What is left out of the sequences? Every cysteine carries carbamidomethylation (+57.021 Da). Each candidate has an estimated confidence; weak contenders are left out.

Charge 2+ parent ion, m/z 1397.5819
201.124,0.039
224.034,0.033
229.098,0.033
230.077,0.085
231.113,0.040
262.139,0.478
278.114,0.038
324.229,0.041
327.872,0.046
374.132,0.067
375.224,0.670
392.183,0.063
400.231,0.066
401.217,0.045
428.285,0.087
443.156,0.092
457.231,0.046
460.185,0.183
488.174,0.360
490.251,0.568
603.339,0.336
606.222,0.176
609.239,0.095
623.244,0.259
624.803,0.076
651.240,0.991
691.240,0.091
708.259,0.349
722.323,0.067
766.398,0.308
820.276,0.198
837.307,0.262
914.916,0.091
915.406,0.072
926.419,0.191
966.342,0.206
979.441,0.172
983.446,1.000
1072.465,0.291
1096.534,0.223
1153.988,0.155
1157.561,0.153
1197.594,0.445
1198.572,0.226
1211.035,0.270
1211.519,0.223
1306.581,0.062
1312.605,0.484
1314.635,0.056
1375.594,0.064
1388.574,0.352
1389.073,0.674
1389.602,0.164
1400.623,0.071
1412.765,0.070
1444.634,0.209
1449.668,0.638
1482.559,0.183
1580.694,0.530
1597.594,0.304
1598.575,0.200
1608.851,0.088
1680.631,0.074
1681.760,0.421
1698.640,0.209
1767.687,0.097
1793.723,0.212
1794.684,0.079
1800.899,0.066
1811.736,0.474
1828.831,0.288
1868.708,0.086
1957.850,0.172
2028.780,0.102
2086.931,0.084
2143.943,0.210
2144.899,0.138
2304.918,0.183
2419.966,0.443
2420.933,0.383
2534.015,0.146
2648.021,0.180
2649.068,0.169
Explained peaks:
262.139  y2 +DK
375.224  y3 +I
490.251  y4 +D
603.339  y5 +L
766.398  y6 +Y
926.419  y7 +C
983.446  y8 +G
1096.534  y9 +I
1197.594  y10 +T
1312.605  y11 +D
1449.668  y12 +H
1580.694  y13 +M
1681.760  y14 +T
1828.831  y15 +F
914.916  y15^2
1957.850  y16 +E
979.441  y16^2
2086.931  y17 +E
2143.943  y18 +G
1072.465  y18^2
1153.988  y19^2 +Y
1211.035  y20^2 +N
374.132  b3 +(pyro)-QFD
488.174  b4 +N
651.240  b5 +Y
708.259  b6 +G
837.307  b7 +E
966.342  b8 +E
1482.559  b12
1597.594  b13 +D
1698.640  b14 +T
1811.736  b15 +I
1868.708  b16 +G
2028.780  b17 +C
2304.918  b19 +YL
2419.966  b20 +D
2648.021  b22 +ID
691.240  b6-17
820.276  b7-17
1680.631  b14-18
1793.723  b15-18
1794.684  b15-17
231.113  a2
460.185  a4
623.244  a5
1388.574  precursor-18^2
1389.073  precursor-17^2
230.077  int DN
278.114  int NY
392.183  int YLD
457.231  int LDID
Proposed sequence: (pyro)-QFDNYGEEFTMHDTIGCYLDIDK (confidence 99%)
Molecular formula: C123H172N28O43S2; Mass error: -2.9 ppm; Backbone bonds with an ion: 20 of 22; Source protein: ATP-dependent RNA helicase DDX1 (DDX1, Q92499); Position in protein: 178-200; Taxon: Homo sapiens; Order not fixed by the main ion series: Q1-D3

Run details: The sample under study is from Homo sapiens. Sample conditions: run type: fraction series; material: cell lysate tryptic digest; method: 2D SCX-RP UHPLC-MS/MS, long gradients; fraction: SCX 20 mM salt step. Digested with trypsin. Method used for fragmentation: HCD.